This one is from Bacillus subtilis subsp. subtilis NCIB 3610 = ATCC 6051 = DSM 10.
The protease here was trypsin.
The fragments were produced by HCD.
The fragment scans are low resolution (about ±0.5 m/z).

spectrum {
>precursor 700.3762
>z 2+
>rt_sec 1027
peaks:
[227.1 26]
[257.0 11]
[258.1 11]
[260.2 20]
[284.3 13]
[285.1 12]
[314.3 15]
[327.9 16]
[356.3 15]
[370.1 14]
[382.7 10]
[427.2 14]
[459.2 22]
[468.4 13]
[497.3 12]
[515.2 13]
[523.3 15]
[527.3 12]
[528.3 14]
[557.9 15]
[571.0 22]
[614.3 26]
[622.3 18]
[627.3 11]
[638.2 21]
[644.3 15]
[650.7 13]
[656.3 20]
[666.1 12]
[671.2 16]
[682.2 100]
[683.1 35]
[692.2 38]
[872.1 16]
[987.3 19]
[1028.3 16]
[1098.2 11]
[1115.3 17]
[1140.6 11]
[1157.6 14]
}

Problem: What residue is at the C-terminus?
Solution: That is lysine (K).

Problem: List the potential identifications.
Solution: VGKKDEEPEQIK
Conf.: 99%
Other possibilities: none

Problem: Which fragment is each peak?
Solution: 257.0 a3; 260.2 y2; 370.1 y3-H2O; 528.3 b5; 614.3 y5; 622.3 y10(2+); 627.3 b11(2+); 650.7 y11(2+); 692.2 prec-NH3(2+); 872.1 y7; 987.3 y8; 1115.3 y9; 1140.6 b10

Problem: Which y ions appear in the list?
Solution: y2, y5, y7, y8, y9, y10 and y11.

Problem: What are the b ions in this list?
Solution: b5, b10 and b11.

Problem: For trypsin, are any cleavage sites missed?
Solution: 2, located after K3 and K4.